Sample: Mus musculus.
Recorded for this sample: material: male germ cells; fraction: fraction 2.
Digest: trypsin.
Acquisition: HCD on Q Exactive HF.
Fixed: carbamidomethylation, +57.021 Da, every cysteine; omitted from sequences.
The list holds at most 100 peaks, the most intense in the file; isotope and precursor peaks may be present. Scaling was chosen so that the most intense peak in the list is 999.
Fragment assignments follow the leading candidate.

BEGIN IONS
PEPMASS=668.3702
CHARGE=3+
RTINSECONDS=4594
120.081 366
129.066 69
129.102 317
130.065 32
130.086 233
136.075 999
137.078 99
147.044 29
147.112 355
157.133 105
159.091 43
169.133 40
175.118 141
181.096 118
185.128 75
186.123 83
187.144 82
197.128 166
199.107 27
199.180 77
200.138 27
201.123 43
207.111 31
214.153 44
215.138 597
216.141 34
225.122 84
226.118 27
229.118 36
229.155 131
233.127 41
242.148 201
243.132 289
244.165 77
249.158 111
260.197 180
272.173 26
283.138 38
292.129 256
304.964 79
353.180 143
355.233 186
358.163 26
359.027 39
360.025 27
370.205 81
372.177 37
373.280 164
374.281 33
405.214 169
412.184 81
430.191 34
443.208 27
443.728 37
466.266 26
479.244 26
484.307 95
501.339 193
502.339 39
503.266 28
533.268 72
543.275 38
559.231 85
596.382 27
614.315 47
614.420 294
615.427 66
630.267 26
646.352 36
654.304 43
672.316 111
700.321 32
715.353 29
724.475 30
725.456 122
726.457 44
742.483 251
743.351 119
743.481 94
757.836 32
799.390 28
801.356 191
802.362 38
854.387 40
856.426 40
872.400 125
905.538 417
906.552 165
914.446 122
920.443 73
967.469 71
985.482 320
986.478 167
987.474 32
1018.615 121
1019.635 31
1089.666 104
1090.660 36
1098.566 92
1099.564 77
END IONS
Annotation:
m/z 147.112: y1 +K
m/z 260.197: y2 +L
m/z 373.280: y3 +L
m/z 187.144: y3++
m/z 501.339: y4 +Q
m/z 614.420: y5 +I
m/z 742.483: y6 +Q
m/z 905.538: y7 +Y
m/z 1018.615: y8 +L
m/z 1089.666: y9 +A
m/z 243.132: b2 +LE
m/z 358.163: b3 +N[Deamidated]
m/z 543.275: b5 +GK
m/z 672.316: b6 +E
m/z 801.356: b7 +E
m/z 914.446: b8 +L
m/z 985.482: b9 +A
m/z 1098.566: b10 +L
m/z 129.102: y1-H2O
m/z 130.086: y1-NH3
m/z 484.307: y4-NH3
m/z 725.456: y6-NH3
m/z 225.122: b2-H2O
m/z 654.304: b6-H2O
m/z 967.469: b9-H2O
m/z 215.138: a2
m/z 157.133: internal-LA-CO
m/z 185.128: internal-LA
m/z 186.123: internal-GK
m/z 214.153: internal-QI-CO
m/z 242.148: internal-QI
m/z 292.129: internal-YQ
m/z 355.233: internal-IQL
m/z 370.205: internal-QIQ
m/z 372.177: internal-EEL
m/z 405.214: internal-LYQ
m/z 430.191: internal-EN[Deamidated]GK
m/z 533.268: internal-YQIQ
m/z 136.075: imm(Y)
m/z 137.078: imm(Y) isotope
m/z 216.141: a2 isotope
m/z 374.281: y3 isotope
m/z 502.339: y4 isotope
m/z 615.427: y5 isotope
m/z 726.457: y6-NH3 isotope
m/z 743.481: y6 isotope
m/z 802.362: b7 isotope
m/z 986.478: b9 isotope
m/z 987.474: b9 2nd isotope
m/z 1090.660: y9 isotope
m/z 1099.564: b10 isotope
Rank 1: LEN[Deamidated]GKEELALYQIQLLK
Posterior probability: 95%
Mods: deamidation on N3; Error: -4.9 ppm; Backbone bonds with an ion: 14 of 16; Species: Mus musculus; Precursor neutral mass: 2002.089 Da; Order not fixed by the main ion series: L1-E2, G4-K5